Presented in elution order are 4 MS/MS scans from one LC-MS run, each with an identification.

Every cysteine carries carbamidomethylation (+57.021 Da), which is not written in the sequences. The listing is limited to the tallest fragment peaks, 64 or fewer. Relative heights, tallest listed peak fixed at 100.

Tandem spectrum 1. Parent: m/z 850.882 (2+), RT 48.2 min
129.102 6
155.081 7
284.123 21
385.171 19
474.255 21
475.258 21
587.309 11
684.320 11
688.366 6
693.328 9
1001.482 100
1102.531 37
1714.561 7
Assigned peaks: 587.309 y5, 688.366 y6 +T, 1001.482 y9 +PSE, 1102.531 y10 +T, 693.328 y13++ +PGE, 684.320 y13-H2O++, 155.081 int. PG, 284.123 int. ADP, 385.171 int. PGET
Match: EADPGETPSETPSEVR (confidence 0.90)
Modifications: none; Calculated monoisotopic mass: 1699.7537 Da; Intensity explained: 80%; Measured neutral mass: 1699.749 Da

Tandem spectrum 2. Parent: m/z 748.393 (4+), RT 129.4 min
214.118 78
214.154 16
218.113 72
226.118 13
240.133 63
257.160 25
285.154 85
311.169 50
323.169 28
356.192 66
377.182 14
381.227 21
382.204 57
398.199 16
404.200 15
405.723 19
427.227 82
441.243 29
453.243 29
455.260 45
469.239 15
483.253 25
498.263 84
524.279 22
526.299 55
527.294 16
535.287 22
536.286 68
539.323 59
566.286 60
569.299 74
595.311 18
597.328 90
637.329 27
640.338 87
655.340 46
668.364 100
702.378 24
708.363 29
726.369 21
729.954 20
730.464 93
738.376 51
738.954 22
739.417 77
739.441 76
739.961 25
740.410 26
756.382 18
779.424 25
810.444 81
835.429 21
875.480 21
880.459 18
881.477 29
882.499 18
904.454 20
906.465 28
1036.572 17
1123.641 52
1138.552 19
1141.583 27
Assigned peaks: 218.113 y2 +AQ, 1141.583 y13, 214.118 b3 +AAA, 285.154 b4 +A, 356.192 b5 +A, 427.227 b6 +A, 498.263 b7 +A, 569.299 b8 +A, 640.338 b9 +A, 739.417 b10 +V, 810.444 b11 +A, 881.477 b12 +A, 257.160 a4, 240.133 int. AAP, 311.169 int. AAAP, 382.204 int. PAAAA, 483.253 int. PAAAAT
Match: AAAAAAAAAVAAAAAPAAAATTATPATPAATAATAAQ (confidence 0.90)
Modifications: none; Calculated monoisotopic mass: 2989.5469 Da; Intensity explained: 42%; Measured neutral mass: 2989.543 Da

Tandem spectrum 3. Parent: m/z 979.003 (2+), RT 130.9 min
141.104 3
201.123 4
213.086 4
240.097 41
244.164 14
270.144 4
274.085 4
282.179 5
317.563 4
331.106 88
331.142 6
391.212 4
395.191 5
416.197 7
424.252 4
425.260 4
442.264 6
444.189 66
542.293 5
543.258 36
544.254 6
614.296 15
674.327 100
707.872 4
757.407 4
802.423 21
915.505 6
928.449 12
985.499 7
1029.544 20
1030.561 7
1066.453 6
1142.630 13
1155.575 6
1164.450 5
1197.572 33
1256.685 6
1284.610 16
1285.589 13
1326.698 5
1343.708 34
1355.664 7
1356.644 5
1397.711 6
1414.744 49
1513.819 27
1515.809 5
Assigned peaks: 543.258 y5, 1029.544 y9, 1142.630 y10 +L, 1256.685 y11 +N, 201.123 a2
Match: LDLDFPNLPYLIDGSHK (confidence 0.90)
Modifications: none; Calculated monoisotopic mass: 1955.9993 Da; Intensity explained: 10%; Measured neutral mass: 1955.991 Da

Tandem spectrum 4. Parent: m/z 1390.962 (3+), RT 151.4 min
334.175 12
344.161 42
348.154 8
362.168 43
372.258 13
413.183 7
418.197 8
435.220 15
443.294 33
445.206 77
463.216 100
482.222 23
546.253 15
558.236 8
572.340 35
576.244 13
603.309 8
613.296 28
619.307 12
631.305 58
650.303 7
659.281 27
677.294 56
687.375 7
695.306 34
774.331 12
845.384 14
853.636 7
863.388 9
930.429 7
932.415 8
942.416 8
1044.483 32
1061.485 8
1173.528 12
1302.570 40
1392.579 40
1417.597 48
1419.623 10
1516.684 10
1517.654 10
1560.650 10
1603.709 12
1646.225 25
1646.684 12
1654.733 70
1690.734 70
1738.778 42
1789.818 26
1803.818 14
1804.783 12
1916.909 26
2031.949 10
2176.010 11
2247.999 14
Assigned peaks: 372.258 y3 +KPK, 443.294 y4 +A, 572.340 y5 +E, 687.375 y6 +D, 1044.483 y9 +NNE, 1173.528 y10 +E, 1302.570 y11 +E, 1417.597 y12 +D, 1516.684 y13 +V, 1603.709 y14 +S, 1690.734 y15 +S, 1803.818 y16 +L, 1916.909 y17 +L, 2031.949 y18 +D, 2247.999 y20 +SE, 1654.733 y30++, 1738.778 y32++ +PA, 695.306 b6, 863.388 b8 +PA, 1646.225 y30-NH3++, 413.183 b4-H2O, 576.244 b5-H2O, 677.294 b6-H2O, 845.384 b8-H2O, 344.161 int. PTY-H2O, 362.168 int. PTY, 463.216 int. PTYT, 482.222 int. PPSAE, 631.305 int. PTYTPA
Match: TMPTYTPAPPSAEYESSLSEDLLSSVDEENNEDEAKPK (confidence 0.90)
Modifications: none; Calculated monoisotopic mass: 4169.8634 Da; Intensity explained: 69%; Measured neutral mass: 4169.864 Da

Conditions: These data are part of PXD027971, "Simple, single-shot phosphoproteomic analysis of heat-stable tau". Species listed for the study: Macaca mulatta and Rattus norvegicus. Experimental condition: material: dorsolateral prefrontal cortex; time: 19.5 years of age; age group: aged, low tau phosphorylation; extract: heat-stable fraction, total lysate (unenriched). Enzymatic digestion was performed using trypsin. Measurements were performed with Q Exactive as the instrument.